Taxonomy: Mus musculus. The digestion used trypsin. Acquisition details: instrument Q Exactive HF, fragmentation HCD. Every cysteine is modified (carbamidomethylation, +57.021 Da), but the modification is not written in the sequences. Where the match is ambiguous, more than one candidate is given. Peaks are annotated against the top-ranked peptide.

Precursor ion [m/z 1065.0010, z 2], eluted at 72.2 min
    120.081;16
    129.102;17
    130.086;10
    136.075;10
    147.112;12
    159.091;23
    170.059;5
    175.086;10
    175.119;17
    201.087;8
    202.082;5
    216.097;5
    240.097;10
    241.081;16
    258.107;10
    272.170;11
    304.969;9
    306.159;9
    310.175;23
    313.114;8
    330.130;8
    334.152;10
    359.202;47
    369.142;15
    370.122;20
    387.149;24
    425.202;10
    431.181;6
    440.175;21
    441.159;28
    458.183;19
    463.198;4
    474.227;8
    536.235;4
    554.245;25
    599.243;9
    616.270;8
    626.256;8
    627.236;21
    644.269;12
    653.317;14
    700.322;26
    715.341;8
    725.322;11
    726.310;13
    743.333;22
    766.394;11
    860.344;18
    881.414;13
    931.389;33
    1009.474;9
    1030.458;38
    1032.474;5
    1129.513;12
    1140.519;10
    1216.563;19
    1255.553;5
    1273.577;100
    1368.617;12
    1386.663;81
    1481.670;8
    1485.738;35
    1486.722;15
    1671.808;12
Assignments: 175.119 y1; 272.170 y2; 359.202 y3; 474.227 y4; 700.322 y6; 860.344 y7; 931.389 y8; 1030.458 y9; 1216.563 y11; 1273.577 y12; 1386.663 y13; 1485.738 y14; 1671.808 y15; 258.107 b2; 387.149 b3; 458.183 b4; 644.269 b5; 743.333 b6; 240.097 b2-H2O; 241.081 b2-NH3; 369.142 b3-H2O; 370.122 b3-NH3; 440.175 b4-H2O; 441.159 b4-NH3; 626.256 b5-H2O; 627.236 b5-NH3; 725.322 b6-H2O; 726.310 b6-NH3; 616.270 a5; 715.341 a6; 201.087 EA internal; 330.130 EEA internal; 159.091 imm(W)
Rank 1: QEEAWVIGSVVACPEDSPR [secure]
Mods: only the fixed ones
Elemental formula: C91H141N25O32S
Theoretical neutral mass: 2127.9895 Da
Bond coverage: 15 of 18
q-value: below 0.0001
Source protein: Trifunctional purine biosynthetic protein adenosine-3 (Gart, Q64737)
Species: Mus musculus
Neutral mass: 2127.987 Da
Probable co-eluting peptide: TSQNSELNNMQDLVEDYK, charge 2, m/z 1064.47; its peaks: 147.112 y1; 310.175 y2; 425.202 y3; 554.245 y4; 766.394 y6; 1009.474 y8; 1140.519 y9